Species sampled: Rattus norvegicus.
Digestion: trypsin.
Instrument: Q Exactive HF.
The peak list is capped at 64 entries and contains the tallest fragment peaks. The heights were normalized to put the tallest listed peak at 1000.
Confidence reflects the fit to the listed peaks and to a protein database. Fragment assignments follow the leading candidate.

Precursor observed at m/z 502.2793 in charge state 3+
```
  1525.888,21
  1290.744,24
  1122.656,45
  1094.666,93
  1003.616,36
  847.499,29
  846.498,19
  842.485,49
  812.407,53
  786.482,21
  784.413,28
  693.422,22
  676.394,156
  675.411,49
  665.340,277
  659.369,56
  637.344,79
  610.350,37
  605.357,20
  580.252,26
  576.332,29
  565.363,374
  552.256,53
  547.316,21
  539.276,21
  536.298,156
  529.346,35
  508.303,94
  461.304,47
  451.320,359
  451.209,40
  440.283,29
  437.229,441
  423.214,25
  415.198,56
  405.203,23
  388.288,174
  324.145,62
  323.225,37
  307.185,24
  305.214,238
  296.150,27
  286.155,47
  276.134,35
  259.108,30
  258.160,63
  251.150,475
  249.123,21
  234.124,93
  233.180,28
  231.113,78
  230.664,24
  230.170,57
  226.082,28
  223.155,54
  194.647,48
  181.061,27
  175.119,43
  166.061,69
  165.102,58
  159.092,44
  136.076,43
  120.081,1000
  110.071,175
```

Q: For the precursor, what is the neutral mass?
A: In daltons, 1503.816, from (m/z − 1.00728) × 3.

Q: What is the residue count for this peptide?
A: 9 residues.

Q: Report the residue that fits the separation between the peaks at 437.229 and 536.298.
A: The gap is 99.069, which matches valine (V), residue mass 99.068.

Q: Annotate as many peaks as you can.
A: 451.320 -> y1 +K(tmtpro); 565.363 -> y2 +N; 693.422 -> y3 +Q; 251.150 -> b2 +LH; 437.229 -> b3 +W; 536.298 -> b4 +V; 665.340 -> b5 +E; 812.407 -> b6 +F; 675.411 -> y3-H2O; 676.394 -> y3-NH3; 223.155 -> a2; 508.303 -> a4; 637.344 -> a5; 784.413 -> a6; 258.160 -> internal WV-CO; 276.134 -> internal FQ; 286.155 -> internal WV; 296.150 -> internal HW-CO; 324.145 -> internal HW; 415.198 -> internal WVE; 423.214 -> internal HWV; 552.256 -> internal HWVE; 110.071 -> immonium H; 120.081 -> immonium F; 159.092 -> immonium W; 305.214 -> tag ion

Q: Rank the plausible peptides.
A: LHWVEFQNK(tmtpro) [high, 99%]

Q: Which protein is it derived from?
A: V-type proton ATPase 116 kDa subunit a 1 (Atp6v0a1, P25286), residues 806 to 814 (not unique: other genes encoding it, 5).